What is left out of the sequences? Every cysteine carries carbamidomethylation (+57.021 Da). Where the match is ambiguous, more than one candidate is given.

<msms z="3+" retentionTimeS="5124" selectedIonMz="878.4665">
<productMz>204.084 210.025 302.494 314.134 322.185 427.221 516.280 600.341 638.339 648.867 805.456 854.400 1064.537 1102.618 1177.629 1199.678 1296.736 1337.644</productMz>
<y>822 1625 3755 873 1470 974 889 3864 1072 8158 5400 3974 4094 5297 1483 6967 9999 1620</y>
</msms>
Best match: SPELPVCAPIICPPPSIPTFATLR, probability 0.90
Formula: C120H193N29O33S2
Theoretical neutral mass: 2632.3757 Da
Mass error: +0.7 ppm
Share of listed intensity explained: 85%
Bond coverage: 9 of 23
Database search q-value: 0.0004
Protein match: Beta-2-glycoprotein 1 (APOH, P02749)
Protein positions: 131-154
Precursor neutral mass: 2632.378 Da
Cleavage: one end was not made by the enzyme
Residues the ladder does not order: S1-E3, P5-A8, P9-I10, P15-I17, P18-R24
Fragment assignments: 314.134 -> b3; 427.221 -> b4; 600.341 -> y11(2+); 648.867 -> y12(2+); 805.456 -> y7; 854.400 -> b8; 1064.537 -> b10; 1102.618 -> y10; 1177.629 -> b11; 1199.678 -> y11; 1296.736 -> y12; 1337.644 -> b12

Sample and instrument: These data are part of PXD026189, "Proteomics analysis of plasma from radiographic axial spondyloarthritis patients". The sample analysed here came from Homo sapiens. Sample details: material: depleted plasma; time: baseline; treatment: none (pre-treatment); clinical group: axial spondyloarthritis, non-responder. The peptides come from proteins digested with trypsin. The instrument was Q Exactive HF.